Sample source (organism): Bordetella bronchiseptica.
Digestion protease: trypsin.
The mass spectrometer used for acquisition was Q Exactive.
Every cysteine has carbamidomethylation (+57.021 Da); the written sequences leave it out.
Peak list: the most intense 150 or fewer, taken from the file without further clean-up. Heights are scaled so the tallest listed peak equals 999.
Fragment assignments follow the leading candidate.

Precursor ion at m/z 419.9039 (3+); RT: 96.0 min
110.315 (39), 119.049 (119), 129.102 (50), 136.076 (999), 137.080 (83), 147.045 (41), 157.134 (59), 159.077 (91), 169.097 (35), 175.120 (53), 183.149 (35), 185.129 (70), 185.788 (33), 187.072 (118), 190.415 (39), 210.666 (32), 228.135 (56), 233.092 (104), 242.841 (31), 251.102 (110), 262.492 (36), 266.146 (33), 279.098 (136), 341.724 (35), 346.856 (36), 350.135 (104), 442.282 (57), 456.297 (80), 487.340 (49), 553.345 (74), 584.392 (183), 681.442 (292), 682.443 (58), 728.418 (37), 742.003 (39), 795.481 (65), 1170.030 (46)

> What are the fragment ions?
487.340 y4; 584.392 y5; 681.442 y6; 795.481 y7; 279.098 b2; 350.135 b3; 129.102 y1-H2O; 251.102 a2; 157.134 internal AL-CO; 159.077 internal DA-CO; 169.097 internal PA; 185.129 internal AL; 187.072 internal DA; 228.135 internal LN; 136.076 immonium Y; 137.080 immonium Y isotope; 682.443 y6 isotope

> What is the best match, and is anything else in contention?
YDALNPPALRK
Chance of being right: 0.99
Alternatives: none close

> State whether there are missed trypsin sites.
Missed after R10; count 1.